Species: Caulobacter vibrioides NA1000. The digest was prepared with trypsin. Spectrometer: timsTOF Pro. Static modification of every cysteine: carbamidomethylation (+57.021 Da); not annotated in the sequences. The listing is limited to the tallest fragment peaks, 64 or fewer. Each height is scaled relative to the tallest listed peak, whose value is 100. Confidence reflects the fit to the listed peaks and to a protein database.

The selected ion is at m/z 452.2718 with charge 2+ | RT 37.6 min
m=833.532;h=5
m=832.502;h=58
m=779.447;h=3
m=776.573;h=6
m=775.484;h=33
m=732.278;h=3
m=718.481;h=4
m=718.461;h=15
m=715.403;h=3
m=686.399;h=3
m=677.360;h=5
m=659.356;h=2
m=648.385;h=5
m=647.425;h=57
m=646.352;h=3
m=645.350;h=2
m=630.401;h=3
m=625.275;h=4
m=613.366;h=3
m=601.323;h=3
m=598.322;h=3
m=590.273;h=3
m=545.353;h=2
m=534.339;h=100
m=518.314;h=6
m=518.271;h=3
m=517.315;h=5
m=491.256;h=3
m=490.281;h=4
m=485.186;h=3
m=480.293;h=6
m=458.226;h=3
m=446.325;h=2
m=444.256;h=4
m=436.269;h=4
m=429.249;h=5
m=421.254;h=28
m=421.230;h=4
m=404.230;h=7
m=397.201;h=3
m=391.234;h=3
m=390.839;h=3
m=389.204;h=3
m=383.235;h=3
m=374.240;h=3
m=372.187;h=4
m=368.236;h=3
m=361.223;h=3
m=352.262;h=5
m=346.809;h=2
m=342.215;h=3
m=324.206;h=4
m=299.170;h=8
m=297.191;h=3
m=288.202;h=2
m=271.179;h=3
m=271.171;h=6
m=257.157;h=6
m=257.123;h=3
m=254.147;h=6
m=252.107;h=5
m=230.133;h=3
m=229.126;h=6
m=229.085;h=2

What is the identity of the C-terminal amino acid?
Arginine, R.

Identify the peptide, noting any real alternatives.
AGGALLFVR
How sure: confident, 99%

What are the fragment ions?
257.123 (b4+), 257.157 (y2-NH3+), 299.170 (int(GGAL)), 404.230 (y3-NH3+), 421.254 (y3+), 517.315 (y4-NH3+), 534.339 (y4+), 630.401 (y5-NH3+), 647.425 (y5+), 718.461 (y6+), 775.484 (y7+), 832.502 (y8+)

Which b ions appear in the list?
b4.

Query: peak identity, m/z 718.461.
Peak m/z 718.461 -> y6+: the last 6 residues (ALLFVR), charge 1+.

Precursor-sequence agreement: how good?
The error is -5.2 ppm relative to the theoretical m/z of 452.2742.